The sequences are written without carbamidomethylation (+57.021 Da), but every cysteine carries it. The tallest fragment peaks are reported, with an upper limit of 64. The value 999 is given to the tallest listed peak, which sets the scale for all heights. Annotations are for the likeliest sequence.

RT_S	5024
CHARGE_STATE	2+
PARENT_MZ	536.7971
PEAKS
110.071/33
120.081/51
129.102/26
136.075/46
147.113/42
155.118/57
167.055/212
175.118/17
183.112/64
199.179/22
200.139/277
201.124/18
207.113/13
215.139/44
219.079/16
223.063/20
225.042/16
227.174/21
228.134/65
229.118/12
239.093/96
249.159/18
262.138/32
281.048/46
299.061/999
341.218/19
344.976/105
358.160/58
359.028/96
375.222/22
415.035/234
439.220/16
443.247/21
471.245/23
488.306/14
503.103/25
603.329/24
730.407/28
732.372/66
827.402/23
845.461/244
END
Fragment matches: {"y(1) +K": 147.113, "y(2) +D": 262.138, "y(3) +L": 375.222, "y(4) +I": 488.306, "y(5) +D": 603.329, "y(6) +E": 732.372, "y(7) +I": 845.461, "b(2) +NI": 228.134, "b(3) +I": 341.218, "y(1)-H2O": 129.102, "a(2)": 200.139, "IED internal": 358.160, "IIED internal": 471.245}
Candidate peptides:
1. NIIEDILDK, near certain
Modifications: none; Elemental formula: C47H81N11O17; Error: -1.4 ppm; Intensity explained: 28%; Bonds covered: 7 of 8; From protein: Male fertility factor kl5 (kl-5, Q5LJN5); Observed mass: 1071.580 Da; Order taken from the database: N1-I2

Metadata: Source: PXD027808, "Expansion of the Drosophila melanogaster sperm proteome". Sampled organism(s): Drosophila melanogaster. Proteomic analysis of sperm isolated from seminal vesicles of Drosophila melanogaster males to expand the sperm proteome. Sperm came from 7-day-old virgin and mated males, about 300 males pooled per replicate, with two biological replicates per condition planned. Recorded for this sample: strain: w1118; material: sperm from seminal vesicles; time: 7 days old; medium: cornmeal medium. Protease: trypsin. Data were collected on Q Exactive.